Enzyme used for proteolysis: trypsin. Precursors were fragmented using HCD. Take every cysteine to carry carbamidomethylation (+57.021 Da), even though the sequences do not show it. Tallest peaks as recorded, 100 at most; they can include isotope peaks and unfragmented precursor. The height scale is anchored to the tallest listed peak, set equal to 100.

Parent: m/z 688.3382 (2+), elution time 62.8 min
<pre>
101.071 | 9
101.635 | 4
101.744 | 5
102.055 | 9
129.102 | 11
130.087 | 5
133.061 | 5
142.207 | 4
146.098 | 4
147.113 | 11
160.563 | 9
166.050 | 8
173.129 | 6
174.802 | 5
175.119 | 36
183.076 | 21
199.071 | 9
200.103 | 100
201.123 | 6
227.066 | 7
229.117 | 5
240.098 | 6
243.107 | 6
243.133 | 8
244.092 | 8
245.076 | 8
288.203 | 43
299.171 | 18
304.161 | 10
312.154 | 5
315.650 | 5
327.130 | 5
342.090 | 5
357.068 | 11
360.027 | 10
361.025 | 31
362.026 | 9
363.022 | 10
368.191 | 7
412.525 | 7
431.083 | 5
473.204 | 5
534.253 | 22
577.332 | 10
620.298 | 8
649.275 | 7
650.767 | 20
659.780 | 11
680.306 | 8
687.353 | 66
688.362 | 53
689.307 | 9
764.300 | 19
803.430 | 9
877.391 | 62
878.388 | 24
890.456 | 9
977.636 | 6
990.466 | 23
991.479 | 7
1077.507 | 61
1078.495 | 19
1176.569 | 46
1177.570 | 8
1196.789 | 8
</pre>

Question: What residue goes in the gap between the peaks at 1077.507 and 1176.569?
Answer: The spacing comes out at 99.062. That corresponds to valine (V), residue mass 99.068.

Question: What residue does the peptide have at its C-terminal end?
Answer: That is arginine (R).

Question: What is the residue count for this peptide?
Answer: It has 12 residues.

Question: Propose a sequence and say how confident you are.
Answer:
1. AQVSIIDN(deam)TEER: 0.99

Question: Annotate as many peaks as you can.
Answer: 101.071 = Imm-Q, 102.055 = Imm-E, 173.129 = int SI-CO, 175.119 = y1, 183.076 = b2-NH3, 200.103 = b2, 201.123 = int SI, 229.117 = int ID, 299.171 = b3, 304.161 = y2, 368.191 = b4-H2O, 534.253 = y4, 649.275 = y5, 764.300 = y6, 877.391 = y7, 878.388 = y7 isotope, 990.466 = y8, 1077.507 = y9, 1176.569 = y10, 1177.570 = y10 isotope

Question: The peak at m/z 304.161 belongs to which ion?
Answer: m/z 304.161 is labelled y2, which refers to the last 2 residues (ER), charge 1+.

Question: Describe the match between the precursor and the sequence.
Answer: Using the theoretical m/z of 688.3386, one obtains an error of -0.6 ppm.

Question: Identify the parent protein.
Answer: Fibrous sheath-interacting protein 2 (FSIP2, Q5CZC0), residues 4672 to 4683.